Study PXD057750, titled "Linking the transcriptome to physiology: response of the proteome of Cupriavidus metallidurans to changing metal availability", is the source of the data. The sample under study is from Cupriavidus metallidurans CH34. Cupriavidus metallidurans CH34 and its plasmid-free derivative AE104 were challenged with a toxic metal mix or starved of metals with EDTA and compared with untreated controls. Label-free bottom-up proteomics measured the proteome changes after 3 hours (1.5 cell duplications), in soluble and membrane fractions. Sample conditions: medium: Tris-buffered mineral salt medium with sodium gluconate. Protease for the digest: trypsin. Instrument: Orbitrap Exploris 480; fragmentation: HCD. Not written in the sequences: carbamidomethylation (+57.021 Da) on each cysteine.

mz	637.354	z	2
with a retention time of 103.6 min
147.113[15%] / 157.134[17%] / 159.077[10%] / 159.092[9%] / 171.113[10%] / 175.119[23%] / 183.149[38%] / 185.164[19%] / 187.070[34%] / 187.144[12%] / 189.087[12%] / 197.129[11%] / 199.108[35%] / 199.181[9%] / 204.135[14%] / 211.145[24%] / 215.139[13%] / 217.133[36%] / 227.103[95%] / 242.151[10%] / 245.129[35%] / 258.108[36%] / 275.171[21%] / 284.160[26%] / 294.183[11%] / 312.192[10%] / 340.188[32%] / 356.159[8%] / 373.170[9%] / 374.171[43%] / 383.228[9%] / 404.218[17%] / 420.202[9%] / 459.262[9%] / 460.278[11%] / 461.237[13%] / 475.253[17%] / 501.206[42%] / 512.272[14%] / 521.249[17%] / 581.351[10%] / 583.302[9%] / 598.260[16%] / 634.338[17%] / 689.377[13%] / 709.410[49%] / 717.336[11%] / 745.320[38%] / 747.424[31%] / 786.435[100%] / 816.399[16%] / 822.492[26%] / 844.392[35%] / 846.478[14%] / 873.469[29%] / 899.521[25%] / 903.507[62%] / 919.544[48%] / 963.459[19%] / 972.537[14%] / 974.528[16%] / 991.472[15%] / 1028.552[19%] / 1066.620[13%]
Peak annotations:
| m/z | ion |
|---|---|
| 175.119 | y1 +R |
| 420.202 | y4 +GMG |
| 521.249 | y5 +T |
| 634.338 | y6 +L |
| 747.424 | y7 +L |
| 846.478 | y8 +V |
| 903.507 | y9 +G |
| 187.070 | b2 +GE |
| 258.108 | b3 +A |
| 159.077 | a2 |
Candidates:
#1 GEAIGVLLTGMGR, good
PTMs: none | Chemical formula: C54H96N16O17S | Calculated mass: 1272.6860 Da | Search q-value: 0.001 | Species: Cupriavidus metallidurans | Observed mass: 1272.693 Da | Residues the ladder does not order: G1-E2, G10-G12
Further peaks fit a co-eluting peptide: DRNDPFVFPLGAGHVIR [z=3] - b4 501.206, y5 581.351, b5 598.260, y7 709.410, b6 745.320, y8 822.492, b7 844.392, y9 919.544, y10 1066.620